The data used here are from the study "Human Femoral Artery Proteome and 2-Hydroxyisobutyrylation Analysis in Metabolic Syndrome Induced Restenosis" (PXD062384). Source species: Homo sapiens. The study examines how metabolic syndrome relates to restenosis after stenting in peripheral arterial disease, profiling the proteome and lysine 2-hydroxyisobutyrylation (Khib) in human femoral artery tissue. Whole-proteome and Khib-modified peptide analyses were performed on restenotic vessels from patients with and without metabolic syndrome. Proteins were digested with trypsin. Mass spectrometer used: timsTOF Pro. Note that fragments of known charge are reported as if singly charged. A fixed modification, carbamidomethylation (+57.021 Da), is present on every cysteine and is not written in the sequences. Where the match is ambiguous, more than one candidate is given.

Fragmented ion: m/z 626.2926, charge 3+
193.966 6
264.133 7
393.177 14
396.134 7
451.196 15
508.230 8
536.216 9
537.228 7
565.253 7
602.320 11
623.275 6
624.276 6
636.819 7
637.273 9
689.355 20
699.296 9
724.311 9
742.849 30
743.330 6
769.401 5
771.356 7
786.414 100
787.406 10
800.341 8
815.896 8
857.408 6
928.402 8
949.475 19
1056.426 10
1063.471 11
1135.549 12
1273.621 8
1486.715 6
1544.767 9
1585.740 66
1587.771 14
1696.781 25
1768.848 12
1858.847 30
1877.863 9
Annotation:
ion	m/z
a2	264.133
b3	393.177
int. TPDH	451.196
b8-H2O²⁺	537.228
y5	602.320
y10²⁺	636.819
y6	689.355
b6-H2O	724.311
y12²⁺	742.849
b12-H2O²⁺	743.330
y7	786.414
y14²⁺	857.408
b7	928.402
y8	949.475
y9	1135.549
y13	1585.740
y14-NH3	1696.781
Peptide: YQTPDHWYPSDLQAR
Confidence: 99%
Lower-ranked matches: n/a
Calculated monoisotopic mass: 1875.8540 Da | Mass error: +1.0 ppm | Intensity explained: 63% | Residues whose order the peaks leave open: P4-D5, D11-R15